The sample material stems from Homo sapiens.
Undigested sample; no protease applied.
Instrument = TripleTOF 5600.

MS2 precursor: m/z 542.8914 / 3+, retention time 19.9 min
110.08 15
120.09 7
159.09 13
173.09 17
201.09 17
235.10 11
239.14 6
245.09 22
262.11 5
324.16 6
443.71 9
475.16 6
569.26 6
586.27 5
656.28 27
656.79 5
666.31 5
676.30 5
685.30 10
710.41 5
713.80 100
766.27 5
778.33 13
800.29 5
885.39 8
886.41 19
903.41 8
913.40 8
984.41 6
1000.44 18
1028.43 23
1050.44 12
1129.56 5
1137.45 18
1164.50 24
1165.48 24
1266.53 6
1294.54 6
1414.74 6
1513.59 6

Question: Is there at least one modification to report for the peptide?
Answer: Negative.

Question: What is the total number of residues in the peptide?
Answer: Peptide length = 13 residues.

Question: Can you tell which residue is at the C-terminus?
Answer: Glycine (G)

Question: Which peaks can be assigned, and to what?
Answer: 713.80 y11^2, 656.28 y10^2, 1164.50 y9, 886.41 y7, 201.09 b2, 173.09 a2, 159.09 W immonium, 778.33 y12^2, 443.71 y7^2, 1294.54 y10-17, 984.41 y8-17, 656.79 y10^2+i, 262.11 y2

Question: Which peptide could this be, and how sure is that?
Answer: AEDFYDCRVEHWG 99%

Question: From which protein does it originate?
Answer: HLA class II histocompatibility antigen, DP alpha 1 chain (HLA-DPA1, P20036), residues 188 to 200.

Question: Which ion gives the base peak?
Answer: m/z 713.80 is identified as y11^2, representing the last 11 residues (DFYDCRVEHWG), charge 2+.

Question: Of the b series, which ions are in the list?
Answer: b2.

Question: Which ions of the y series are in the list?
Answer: y2, y7, y9, y10, y11 and y12.